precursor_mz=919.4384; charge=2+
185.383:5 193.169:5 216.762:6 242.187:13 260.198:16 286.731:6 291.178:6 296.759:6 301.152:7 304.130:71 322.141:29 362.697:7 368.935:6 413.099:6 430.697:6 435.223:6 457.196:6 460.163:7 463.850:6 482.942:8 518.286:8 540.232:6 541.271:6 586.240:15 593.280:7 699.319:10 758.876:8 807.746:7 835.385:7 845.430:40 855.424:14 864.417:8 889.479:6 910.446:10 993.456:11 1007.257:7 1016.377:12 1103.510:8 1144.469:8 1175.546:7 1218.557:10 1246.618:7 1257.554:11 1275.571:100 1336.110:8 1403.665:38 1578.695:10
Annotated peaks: 260.198 is y2+ +IK, 518.286 is y4+ +EE, 845.430 is y7+ +PTE, 1103.510 is y9+ +EE, 1218.557 is y10+ +D, 1275.571 is y11+ +G, 1403.665 is y12+ +K, 758.876 is y13++ +L, 322.141 is b3+ +ASY, 435.223 is b4+ +L, 864.417 is b8+, 993.456 is b9+ +E, 1578.695 is b14+, 242.187 is y2-H2O+, 1257.554 is y11-H2O+, 304.130 is b3-H2O+, 910.446 is p-H2O++, 301.152 is internal KGD, 457.196 is internal EEPT, 586.240 is internal PTEEE, 699.319 is internal PTEEEI
Possible sequences:
  ASYLKGDEEPTEEEIK | high, 99%
Formula: C79H124N18O32; Precursor error: -0.4 ppm; Backbone bonds with an ion: 9 of 15; Neutral mass: 1836.862 Da

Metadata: The sample was taken from Saccharomyces cerevisiae. Recorded for this sample: material: affinity pull-down eluate. The digest was prepared with trypsin. The mass spectrometer used for acquisition was Orbitrap Fusion Lumos. Where isotope peaks gave a fragment's charge, it was converted to its singly charged m/z.